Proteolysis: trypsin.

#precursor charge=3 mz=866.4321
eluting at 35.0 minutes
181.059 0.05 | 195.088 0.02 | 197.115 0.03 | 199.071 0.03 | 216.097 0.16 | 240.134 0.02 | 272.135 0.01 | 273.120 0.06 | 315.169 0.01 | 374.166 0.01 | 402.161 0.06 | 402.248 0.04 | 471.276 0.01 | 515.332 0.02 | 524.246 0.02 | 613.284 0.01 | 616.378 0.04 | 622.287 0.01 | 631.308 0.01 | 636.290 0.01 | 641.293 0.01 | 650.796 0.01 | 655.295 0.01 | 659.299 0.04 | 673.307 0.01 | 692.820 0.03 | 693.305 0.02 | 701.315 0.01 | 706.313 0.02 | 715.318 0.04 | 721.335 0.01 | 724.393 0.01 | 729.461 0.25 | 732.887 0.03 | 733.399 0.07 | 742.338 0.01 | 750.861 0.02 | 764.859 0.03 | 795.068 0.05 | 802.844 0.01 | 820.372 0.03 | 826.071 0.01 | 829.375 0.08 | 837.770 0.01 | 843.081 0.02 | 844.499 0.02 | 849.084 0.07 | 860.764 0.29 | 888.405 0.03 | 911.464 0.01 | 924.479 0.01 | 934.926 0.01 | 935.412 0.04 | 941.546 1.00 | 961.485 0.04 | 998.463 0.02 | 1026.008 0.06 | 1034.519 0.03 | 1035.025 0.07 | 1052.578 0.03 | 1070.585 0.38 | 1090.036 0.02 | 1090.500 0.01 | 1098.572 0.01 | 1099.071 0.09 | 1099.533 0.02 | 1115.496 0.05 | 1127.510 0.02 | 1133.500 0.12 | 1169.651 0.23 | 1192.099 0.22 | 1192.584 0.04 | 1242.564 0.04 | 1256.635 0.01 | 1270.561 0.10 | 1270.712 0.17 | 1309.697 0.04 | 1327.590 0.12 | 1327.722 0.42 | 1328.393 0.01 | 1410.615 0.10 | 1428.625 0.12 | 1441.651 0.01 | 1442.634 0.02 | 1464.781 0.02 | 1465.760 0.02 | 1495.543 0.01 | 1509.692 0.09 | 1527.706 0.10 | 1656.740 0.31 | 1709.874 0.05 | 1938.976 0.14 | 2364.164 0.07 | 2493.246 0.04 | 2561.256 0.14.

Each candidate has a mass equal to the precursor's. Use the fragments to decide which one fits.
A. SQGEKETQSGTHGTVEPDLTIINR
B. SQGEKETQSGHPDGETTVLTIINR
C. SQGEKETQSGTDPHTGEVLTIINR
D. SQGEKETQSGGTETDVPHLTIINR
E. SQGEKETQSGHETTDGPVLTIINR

Chosen: A (SQGEKETQSGTHGTVEPDLTIINR).

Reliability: 0.99
Fragment ions: 402.248 y3+, 515.332 y4+, 616.378 y5+, 729.461 y6+, 844.499 y7+, 941.546 y8+, 471.276 y8++, 1070.585 y9+, 1169.651 y10+, 1270.712 y11+, 1327.722 y12+, 1464.781 y13+, 732.887 y13++, 1709.874 y16+, 1938.976 y18+, 1034.519 y19++, 1098.572 y20++, 216.097 b2+, 273.120 b3+, 402.161 b4+, 659.299 b6+, 888.405 b8+, 1133.500 b11+, 1270.561 b12+, 1327.590 b13+, 1428.625 b14+, 1527.706 b15+, 1656.740 b16+, 934.926 b18++, 272.135 y2-NH3+, 1052.578 y9-H2O+, 1309.697 y12-H2O+, 724.393 y13-NH3++, 961.485 y18-NH3++, 1026.008 y19-NH3++, 1090.036 y20-NH3++, 2364.164 y22-H2O+, 2493.246 y23-NH3+, 199.071 b2-NH3+, 641.293 b6-H2O+, 742.338 b7-H2O+, 1115.496 b11-H2O+, 655.295 b13-H2O++, 1410.615 b14-H2O+, 706.313 b14-NH3++, 1509.692 b15-H2O+, 820.372 b16-NH3++, 374.166 a4+, 631.308 a6+, 1242.564 a12+, 860.764 p-NH3+++, 195.088 int(HG), 1035.025 y19++ isotope